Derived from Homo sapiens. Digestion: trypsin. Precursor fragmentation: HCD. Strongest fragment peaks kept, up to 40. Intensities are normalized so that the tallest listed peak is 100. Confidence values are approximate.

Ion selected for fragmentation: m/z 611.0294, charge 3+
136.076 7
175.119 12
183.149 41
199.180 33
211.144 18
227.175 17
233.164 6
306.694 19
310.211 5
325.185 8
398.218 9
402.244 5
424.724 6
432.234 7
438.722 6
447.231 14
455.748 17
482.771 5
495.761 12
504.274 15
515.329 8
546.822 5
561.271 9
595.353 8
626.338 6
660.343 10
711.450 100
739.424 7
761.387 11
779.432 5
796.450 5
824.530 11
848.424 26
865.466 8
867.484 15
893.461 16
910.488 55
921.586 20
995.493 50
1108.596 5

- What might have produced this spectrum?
  - (carb)-FLHGKLGNPIVPLNIR, 99%

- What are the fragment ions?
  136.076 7 none
175.119 12 y1
183.149 41 internal PI-CO
199.180 33 none
211.144 18 internal PI
227.175 17 none
233.164 6 none
306.694 19 y5^2
310.211 5 internal PIV
325.185 8 internal NPI
398.218 9 none
402.244 5 y3
424.724 6 none
432.234 7 none
438.722 6 none
447.231 14 b8-NH3^2
455.748 17 b8^2
482.771 5 none
495.761 12 b9-NH3^2
504.274 15 b9^2
515.329 8 y4
546.822 5 none
561.271 9 none
595.353 8 y5-NH3
626.338 6 b5
660.343 10 none
711.450 100 y6
739.424 7 b6
761.387 11 none
779.432 5 none
796.450 5 b7
824.530 11 y7
848.424 26 none
865.466 8 none
867.484 15 none
893.461 16 b8-NH3
910.488 55 b8
921.586 20 y8
995.493 50 none
1108.596 5 none
Likely also present: LLFSTVEWAR (2+), giving b2 = 227.175, y3 = 432.234, y5 = 660.343, y6 = 761.387, y7 = 848.424, y8 = 995.493